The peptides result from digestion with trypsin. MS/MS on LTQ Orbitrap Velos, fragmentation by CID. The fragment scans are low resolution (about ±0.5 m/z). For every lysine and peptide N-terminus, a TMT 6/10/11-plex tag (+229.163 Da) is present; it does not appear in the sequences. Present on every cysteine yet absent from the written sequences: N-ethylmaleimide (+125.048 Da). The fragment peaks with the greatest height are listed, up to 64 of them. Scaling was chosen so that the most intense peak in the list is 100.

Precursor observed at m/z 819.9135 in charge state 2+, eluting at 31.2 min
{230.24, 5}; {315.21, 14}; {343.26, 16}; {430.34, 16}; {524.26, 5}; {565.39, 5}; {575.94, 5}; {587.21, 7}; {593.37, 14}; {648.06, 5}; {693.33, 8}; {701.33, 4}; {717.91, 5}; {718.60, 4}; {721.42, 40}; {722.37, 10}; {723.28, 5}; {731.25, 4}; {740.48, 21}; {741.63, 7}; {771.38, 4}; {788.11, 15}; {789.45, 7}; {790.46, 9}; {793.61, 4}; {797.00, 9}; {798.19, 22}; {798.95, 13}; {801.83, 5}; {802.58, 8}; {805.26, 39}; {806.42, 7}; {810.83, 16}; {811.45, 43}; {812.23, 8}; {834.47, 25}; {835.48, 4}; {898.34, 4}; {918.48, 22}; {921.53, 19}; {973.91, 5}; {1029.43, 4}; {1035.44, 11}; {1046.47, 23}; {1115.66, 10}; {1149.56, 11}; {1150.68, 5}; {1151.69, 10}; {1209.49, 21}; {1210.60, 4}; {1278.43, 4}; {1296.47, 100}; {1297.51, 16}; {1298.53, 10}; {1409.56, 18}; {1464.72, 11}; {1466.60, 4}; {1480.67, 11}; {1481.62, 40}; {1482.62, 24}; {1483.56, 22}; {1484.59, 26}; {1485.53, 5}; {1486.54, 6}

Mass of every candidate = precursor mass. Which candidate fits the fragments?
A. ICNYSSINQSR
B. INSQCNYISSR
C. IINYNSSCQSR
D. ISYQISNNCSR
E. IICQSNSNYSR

Final answer: D, ISYQISNNCSR.

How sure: 0.99
Peak identities: 315.21 -> a1, 343.26 -> b1, 430.34 -> b2, 565.39 -> a3, 587.21 -> y4-NH3, 593.37 -> b3, 693.33 -> a4, 701.33 -> y5-NH3, 721.42 -> b4, 722.37 -> b4 isotope, 805.26 -> y6, 806.42 -> y6 isotope, 810.83 -> precursor-H2O 2+, 834.47 -> b5, 835.48 -> b5 isotope, 918.48 -> y7, 921.53 -> b6, 1029.43 -> y8-NH3, 1035.44 -> b7, 1046.47 -> y8, 1149.56 -> b8, 1150.68 -> b8 isotope, 1209.49 -> y9, 1210.60 -> y9 isotope, 1296.47 -> y10, 1297.51 -> y10 isotope, 1464.72 -> b10